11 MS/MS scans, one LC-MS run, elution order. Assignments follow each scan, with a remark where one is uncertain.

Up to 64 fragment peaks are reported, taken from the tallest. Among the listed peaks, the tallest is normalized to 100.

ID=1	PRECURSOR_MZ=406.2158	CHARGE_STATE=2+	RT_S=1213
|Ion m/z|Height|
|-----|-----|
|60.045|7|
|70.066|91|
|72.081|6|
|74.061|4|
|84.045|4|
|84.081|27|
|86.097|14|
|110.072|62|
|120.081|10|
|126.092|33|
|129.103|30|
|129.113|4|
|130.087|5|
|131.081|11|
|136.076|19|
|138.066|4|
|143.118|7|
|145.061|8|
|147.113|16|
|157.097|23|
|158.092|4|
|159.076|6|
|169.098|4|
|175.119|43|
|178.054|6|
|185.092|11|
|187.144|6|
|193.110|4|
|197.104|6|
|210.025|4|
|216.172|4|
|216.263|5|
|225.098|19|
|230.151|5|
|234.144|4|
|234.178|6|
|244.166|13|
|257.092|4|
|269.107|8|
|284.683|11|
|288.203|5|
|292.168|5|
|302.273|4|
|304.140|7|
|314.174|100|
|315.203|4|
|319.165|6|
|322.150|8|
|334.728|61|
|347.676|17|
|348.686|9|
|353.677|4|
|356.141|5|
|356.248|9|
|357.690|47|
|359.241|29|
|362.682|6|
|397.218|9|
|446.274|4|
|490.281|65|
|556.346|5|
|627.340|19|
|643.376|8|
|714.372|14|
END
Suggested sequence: PSHMAIR 99%
Elemental formula: C34H58N12O9S; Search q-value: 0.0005; Cleavage: one end was not made by the enzyme
Assignments: 314.17 y5++, 70.07 immonium P, 490.28 y4+, 110.07 immonium H, 357.69 y6++, 175.12 y1+, 359.24 y3+, 157.10 a2+, 627.34 y5+, 225.10 SH internal, 714.37 y6+, 86.10 immonium L/I, 185.09 b2+, 348.69 y6-H2O++, 322.15 b3+, 269.11 HM internal, 304.14 b3-H2O+, 60.05 immonium S, 197.10 SH-CO internal, 288.20 y2+, 356.14 SHM internal, 158.09 y1-NH3+, 129.11 immonium R

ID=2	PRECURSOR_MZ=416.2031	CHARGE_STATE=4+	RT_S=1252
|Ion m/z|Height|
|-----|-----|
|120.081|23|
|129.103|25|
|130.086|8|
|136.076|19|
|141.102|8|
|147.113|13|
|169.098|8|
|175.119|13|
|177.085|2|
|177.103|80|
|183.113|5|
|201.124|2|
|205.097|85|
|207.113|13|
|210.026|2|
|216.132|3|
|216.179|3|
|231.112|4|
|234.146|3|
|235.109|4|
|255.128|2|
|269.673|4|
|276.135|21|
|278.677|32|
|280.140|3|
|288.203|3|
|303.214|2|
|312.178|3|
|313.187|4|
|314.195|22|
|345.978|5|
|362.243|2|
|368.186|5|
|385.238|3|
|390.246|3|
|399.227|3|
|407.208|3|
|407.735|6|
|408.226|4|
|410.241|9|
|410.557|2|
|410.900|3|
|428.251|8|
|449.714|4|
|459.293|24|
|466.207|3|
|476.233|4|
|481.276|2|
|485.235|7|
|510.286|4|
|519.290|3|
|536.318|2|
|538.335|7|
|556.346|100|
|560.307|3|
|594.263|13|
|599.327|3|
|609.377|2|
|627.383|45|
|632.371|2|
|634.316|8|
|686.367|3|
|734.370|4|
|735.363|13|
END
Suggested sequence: AAHGEAGVAYTDESRK 90%
Elemental formula: C69H108N22O26; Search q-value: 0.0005; Cleavage: one end was not made by the enzyme
Assignments: 129.10 y1-H2O+, 136.08 immonium Y, 735.36 y6+, 147.11 y1+, 594.26 b7+, 634.32 y5+, 130.09 y1-NH3+, 485.24 y8++, 368.19 y6++, 449.71 y7++, 476.23 y8-H2O++, 519.29 y4+, 466.21 b5+, 390.25 y3+, 280.14 b3+, 303.21 y2+

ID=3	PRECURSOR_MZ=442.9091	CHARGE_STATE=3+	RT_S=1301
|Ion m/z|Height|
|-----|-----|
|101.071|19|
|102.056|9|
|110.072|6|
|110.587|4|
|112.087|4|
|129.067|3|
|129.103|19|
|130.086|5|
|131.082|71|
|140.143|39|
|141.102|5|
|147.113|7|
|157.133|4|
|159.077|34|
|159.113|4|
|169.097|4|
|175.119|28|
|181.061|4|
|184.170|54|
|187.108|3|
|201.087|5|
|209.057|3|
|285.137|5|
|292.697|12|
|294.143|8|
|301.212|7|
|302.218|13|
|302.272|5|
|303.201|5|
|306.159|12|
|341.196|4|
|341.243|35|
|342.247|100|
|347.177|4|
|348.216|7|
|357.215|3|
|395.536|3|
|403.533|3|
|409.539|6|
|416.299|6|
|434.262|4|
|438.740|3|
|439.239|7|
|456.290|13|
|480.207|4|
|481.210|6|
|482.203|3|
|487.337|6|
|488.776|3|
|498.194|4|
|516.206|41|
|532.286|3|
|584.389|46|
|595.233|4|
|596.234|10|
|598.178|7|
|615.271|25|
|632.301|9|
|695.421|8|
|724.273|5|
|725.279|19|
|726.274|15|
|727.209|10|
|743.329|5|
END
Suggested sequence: ERN[+0.9840]DVQPALRK 95%
Elemental formula: C55H95N19O19; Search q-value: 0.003
Assignments: 584.39 y5+, 516.21 b4+, 615.27 b5+, 129.10 y1-H2O+, 101.07 immonium Q, 292.70 y5++, 102.06 a1+, 695.42 y6-NH3+, 147.11 y1+, 348.22 y6-NH3++, 487.34 y4+, 416.30 y3+, 130.09 y1-NH3+, 743.33 b6+, 498.19 b4-H2O+, 112.09 immonium R-NH3

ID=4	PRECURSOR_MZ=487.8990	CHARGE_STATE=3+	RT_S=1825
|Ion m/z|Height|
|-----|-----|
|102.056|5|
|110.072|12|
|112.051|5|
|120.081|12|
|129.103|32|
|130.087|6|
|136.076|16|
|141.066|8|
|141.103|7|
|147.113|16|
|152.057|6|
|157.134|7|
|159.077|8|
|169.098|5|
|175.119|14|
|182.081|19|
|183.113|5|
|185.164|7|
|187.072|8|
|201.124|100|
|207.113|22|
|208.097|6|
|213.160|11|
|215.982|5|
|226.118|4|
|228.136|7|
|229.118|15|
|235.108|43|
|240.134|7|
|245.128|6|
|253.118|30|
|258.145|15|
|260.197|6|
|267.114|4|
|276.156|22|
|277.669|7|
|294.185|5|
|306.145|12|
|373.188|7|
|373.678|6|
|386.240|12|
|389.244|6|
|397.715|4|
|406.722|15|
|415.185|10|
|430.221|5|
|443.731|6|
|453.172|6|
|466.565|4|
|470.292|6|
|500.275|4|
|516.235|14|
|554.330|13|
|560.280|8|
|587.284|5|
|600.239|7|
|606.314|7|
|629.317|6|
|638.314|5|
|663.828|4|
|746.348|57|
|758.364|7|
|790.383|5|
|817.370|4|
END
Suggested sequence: ADM[+15.9949]ELKEITHCR 90%
Elemental formula: C59H100N18O21S2; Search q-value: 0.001
Assignments: 175.12 y1+, 516.24 y4+, 110.07 immonium H, 415.19 y3+, 187.07 b2+, 159.08 a2+, 758.36 y6+, 606.31 y10-CH4SO++, 629.32 y5+, 443.73 y7++, 208.10 y3++, 102.06 immonium E, 638.31 y10++, 500.28 y8++, 466.57 prec-CH4SO+++

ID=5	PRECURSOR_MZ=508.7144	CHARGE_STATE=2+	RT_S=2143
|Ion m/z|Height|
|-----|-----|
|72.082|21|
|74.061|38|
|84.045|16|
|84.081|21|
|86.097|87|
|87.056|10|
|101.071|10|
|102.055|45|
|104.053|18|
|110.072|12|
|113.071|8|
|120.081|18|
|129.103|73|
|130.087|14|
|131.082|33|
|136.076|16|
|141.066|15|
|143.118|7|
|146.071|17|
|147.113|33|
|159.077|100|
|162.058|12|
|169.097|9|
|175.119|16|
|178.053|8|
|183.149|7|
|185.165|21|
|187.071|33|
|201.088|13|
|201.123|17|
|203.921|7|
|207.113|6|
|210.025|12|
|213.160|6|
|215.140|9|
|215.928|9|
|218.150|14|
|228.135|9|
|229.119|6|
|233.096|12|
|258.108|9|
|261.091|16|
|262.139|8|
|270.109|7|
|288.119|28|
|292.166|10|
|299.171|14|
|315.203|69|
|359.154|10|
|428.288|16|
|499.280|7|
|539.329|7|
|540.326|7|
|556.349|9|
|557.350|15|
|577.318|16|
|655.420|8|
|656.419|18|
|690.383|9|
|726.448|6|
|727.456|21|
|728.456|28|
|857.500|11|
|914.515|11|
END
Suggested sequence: unidentified

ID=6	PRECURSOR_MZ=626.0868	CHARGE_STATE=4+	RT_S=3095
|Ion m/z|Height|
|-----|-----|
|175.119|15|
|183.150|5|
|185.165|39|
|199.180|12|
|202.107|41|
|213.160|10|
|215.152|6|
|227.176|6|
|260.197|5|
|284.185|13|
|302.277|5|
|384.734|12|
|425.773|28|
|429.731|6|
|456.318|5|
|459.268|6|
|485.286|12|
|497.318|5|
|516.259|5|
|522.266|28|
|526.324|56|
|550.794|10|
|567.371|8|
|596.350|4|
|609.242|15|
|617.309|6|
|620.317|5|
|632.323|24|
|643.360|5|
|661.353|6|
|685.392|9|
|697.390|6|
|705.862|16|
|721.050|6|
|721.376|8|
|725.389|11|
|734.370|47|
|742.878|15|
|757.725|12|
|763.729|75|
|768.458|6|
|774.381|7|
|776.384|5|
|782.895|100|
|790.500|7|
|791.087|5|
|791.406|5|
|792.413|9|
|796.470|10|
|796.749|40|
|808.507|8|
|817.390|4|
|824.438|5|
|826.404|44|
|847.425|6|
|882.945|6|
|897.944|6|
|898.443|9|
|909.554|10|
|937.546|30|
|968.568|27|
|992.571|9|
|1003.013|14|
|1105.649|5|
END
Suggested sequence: IVQRPITEPGFYLERNEVQGR 99%
Elemental formula: C111H177N33O33; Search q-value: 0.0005; Cleavage: one end was not made by the enzyme
Assignments: 782.90 y13++, 763.73 y19+++, 734.37 y12++, 796.75 y20+++, 185.17 a2+, 937.55 b8+, 522.27 y13+++, 632.32 y10++, 705.86 y11++, 175.12 y1+, 1003.01 y17++, 213.16 b2+, 909.55 a8+, 550.79 y9++, 898.44 y15++ 13C, 808.51 b7+, 790.50 b7-H2O+, 774.38 y13-NH3++, 721.05 y18+++, 429.73 y7++, 847.43 y14++, 897.94 y15++, 459.27 y4+, 497.32 b4+

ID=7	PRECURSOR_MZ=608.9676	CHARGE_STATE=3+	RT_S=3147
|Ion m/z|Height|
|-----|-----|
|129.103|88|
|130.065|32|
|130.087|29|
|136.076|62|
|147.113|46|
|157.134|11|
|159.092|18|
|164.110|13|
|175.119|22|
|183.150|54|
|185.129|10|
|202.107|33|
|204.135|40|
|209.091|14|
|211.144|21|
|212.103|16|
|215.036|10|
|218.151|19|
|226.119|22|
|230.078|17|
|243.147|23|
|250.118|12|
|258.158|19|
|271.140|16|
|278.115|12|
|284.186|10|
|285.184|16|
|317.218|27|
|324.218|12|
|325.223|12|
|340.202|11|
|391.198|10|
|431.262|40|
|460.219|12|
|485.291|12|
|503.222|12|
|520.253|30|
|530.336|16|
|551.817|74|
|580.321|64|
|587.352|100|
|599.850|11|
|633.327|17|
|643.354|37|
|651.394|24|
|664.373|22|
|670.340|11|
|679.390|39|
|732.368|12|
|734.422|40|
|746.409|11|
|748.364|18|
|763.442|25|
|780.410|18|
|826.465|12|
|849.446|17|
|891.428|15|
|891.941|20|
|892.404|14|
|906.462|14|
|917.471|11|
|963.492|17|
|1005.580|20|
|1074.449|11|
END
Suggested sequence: NKNYIDNGGDFGVNLGK 99%
Elemental formula: C79H121N23O27; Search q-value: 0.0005; Cleavage: one end was not made by the enzyme
Assignments: 587.35 y6+, 129.10 y1-H2O+, 136.08 immonium Y, 147.11 y1+, 431.26 y4+, 204.14 y2+, 734.42 y7+, 520.25 b4+, 130.09 y1-NH3+, 317.22 y3+, 243.15 b2+, 226.12 b2-NH3+, 748.36 b6+, 230.08 GGD internal, 849.45 y8+, 963.49 y10+, 530.34 y5+, 271.14 GVN internal, 906.46 y9+, 460.22 b8++, 503.22 b4-NH3+, 1074.45 b10-NH3+, 391.20 NYI internal

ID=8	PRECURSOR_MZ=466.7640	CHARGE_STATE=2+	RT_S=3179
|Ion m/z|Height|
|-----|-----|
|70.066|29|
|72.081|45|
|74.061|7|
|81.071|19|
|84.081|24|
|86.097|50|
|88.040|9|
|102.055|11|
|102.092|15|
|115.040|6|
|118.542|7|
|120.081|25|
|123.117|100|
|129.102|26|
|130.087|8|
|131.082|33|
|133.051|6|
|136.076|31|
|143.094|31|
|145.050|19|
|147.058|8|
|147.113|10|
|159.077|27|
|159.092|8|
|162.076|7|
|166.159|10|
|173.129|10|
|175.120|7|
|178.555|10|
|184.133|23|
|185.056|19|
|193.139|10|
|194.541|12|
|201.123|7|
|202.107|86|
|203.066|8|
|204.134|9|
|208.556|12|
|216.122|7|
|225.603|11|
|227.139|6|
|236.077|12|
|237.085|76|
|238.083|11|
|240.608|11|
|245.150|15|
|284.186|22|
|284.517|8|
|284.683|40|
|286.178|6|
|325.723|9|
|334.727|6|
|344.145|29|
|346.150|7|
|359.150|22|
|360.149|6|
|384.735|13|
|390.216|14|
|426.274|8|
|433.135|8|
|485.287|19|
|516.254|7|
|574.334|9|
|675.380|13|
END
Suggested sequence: no reliable match

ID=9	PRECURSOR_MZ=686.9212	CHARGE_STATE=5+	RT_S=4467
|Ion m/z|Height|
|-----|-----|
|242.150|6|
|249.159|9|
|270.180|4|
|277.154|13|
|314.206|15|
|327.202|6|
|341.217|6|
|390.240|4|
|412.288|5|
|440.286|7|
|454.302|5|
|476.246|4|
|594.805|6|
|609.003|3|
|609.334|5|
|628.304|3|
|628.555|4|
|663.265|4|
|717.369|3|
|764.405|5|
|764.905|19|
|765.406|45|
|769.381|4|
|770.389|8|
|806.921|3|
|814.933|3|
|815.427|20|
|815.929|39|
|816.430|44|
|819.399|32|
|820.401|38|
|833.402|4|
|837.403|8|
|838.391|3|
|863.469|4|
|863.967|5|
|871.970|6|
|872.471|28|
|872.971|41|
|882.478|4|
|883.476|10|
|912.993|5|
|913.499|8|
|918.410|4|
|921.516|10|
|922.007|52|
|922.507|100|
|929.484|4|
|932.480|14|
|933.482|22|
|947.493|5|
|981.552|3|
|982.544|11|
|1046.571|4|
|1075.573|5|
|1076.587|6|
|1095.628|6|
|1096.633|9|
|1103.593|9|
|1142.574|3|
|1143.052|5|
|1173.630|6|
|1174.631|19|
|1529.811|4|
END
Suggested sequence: not identified

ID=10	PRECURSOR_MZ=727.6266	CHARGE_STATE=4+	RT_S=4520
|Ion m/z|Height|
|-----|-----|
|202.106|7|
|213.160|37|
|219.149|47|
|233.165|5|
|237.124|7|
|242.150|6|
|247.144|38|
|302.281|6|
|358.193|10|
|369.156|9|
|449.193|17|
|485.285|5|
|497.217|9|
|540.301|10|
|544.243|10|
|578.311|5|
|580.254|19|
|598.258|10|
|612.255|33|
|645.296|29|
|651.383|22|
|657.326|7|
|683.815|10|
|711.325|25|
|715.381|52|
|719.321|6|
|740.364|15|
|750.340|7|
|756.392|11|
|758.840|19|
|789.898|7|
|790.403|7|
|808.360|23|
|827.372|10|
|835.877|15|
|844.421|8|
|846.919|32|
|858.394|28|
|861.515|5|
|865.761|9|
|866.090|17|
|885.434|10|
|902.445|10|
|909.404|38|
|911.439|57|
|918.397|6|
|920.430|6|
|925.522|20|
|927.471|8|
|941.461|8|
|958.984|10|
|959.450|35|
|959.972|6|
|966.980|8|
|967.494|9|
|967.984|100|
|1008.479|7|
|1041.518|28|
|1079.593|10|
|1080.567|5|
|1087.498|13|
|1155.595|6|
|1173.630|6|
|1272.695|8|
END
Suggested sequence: IVVPPELGYVEGC[+57.0215]KDGNPGPIPM[+15.9949]GLGPK via the M+1 peak 60%
Assignments: 911.44 y18-H2O++, 715.38 y7+, 213.16 b2+, 846.92 y17-H2O++, 651.38 y7-CH4SO+, 925.52 y9+, 866.09 y25+++ 13C, 358.19 y7++, 540.30 y11++, 1079.59 y11+, 865.76 y25+++, 657.33 PPELGY internal, 920.43 y18++, 861.52 y9-CH4SO+

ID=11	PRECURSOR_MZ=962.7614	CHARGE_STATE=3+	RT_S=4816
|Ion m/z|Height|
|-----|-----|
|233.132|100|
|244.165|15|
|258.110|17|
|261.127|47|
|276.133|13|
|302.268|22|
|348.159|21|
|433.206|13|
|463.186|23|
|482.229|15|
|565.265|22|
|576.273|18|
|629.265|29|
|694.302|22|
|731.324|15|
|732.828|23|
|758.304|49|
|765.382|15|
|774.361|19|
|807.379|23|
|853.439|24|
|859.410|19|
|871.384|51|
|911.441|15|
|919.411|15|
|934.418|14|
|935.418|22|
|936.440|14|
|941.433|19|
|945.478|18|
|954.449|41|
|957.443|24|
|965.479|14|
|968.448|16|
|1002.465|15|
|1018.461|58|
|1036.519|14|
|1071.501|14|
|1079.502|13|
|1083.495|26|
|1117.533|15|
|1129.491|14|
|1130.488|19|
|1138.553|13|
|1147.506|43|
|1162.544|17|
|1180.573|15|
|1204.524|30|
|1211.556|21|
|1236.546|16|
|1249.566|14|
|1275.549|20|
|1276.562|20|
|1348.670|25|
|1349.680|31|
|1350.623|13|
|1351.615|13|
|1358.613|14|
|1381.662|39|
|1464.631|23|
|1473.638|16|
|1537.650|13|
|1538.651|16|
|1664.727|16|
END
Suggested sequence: M[+15.9949]ISDIDKDGSGTIDFQEFLEMM[+31.9898]TSK 50% / M[+15.9949]ISDIDKDGSGTIDFQEFLEM[+31.9898]MTSK 35%
Assignments (top candidate): 233.13 a2+, 1018.46 y8+, 871.38 y7+, 758.30 y6+, 261.13 b2+, 1147.51 y9+, 629.27 y5+, 732.83 b14++, 463.19 b4+, 1464.63 b14+, 348.16 b3+, 1276.56 b22++, 1275.55 y10+, 1130.49 y9-NH3+, 941.43 prec-CH4SO+++, 576.27 b5+, 258.11 QE internal, 1538.65 y12+ 13C, 1236.55 b12+, 934.42 b8+, 1071.50 b11-CH4SO+, 1129.49 b20++, 1537.65 y12+, 276.13 FQ internal

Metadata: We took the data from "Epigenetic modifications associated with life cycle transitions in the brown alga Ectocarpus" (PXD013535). The sample was taken from Ectocarpus siliculosus. Conditions of this sample: strain: Ec32; material: histones from isolated nuclei; extract: acid-extracted histones, SDS-PAGE gel band, protease digest. Proteolysis was carried out with trypsin. The spectra come from Q Exactive HF-X, and fragmentation was by HCD.